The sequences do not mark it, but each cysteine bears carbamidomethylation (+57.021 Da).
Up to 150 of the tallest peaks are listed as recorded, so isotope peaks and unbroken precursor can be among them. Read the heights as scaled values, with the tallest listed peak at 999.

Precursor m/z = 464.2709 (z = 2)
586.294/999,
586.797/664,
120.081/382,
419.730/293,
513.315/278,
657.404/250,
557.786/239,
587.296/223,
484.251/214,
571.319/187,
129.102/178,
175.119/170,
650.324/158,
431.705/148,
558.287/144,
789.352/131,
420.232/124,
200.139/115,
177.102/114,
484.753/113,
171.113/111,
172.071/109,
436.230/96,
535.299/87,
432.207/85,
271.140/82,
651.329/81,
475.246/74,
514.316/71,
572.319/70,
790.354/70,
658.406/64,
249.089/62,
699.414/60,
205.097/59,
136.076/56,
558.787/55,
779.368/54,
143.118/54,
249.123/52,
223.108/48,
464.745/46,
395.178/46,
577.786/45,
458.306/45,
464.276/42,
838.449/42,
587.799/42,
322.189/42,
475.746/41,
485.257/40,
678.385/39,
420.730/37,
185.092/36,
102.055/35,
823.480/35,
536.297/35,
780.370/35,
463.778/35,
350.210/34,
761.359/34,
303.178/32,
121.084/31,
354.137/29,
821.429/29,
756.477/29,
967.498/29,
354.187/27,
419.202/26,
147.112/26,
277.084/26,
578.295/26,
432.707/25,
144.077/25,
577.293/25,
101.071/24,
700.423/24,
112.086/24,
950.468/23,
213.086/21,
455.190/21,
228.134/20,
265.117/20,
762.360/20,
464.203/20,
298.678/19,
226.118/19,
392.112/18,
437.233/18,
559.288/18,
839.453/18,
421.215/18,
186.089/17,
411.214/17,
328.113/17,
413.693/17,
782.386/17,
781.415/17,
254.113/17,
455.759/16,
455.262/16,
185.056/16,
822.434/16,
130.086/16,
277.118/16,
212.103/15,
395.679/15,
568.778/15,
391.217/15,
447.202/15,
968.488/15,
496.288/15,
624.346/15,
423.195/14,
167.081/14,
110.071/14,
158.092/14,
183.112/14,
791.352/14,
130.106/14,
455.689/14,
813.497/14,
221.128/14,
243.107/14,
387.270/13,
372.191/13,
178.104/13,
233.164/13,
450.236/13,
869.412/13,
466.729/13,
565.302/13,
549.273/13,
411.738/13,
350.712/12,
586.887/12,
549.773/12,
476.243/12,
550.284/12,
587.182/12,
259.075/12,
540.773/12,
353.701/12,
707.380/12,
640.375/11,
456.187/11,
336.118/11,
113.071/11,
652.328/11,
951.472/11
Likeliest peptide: NGVAQAVIR 0.90
Mods: none
Molecular formula: C39H70N14O12
Mass error: -2.7 ppm
Bonds covered: 6 of 8
Organism: Bacteroides intestinalis
Interpreted peaks:
y1+: 175.119
y3+: 387.270
y4+: 458.306
y6+: 657.404
y7+: 756.477
y8+: 813.497
b2+: 172.071
b3+: 271.140
y1-NH3+: 158.092
y6-NH3+: 640.375
b3-NH3+: 254.113
a2+: 144.077
parent-H2O++: 455.262
parent-NH3++: 455.759
parent++: 464.276
imm Q: 101.071
imm R-NH3: 112.086
y6+ 13C: 658.406
Likely also present: M(+15.99)EDVNFR/2 at m/z 463.71, with b2+ 277.084, y2+ 322.189, b3+ 392.112, y3+ 436.230, y4+ 535.299, y5+ 650.324, y6+ 779.368

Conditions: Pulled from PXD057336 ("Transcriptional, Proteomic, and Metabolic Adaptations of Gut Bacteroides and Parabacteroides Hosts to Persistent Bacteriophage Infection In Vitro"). Digestion protease: trypsin. For these measurements the instrument was Orbitrap Exploris 480 and fragmentation was done by HCD.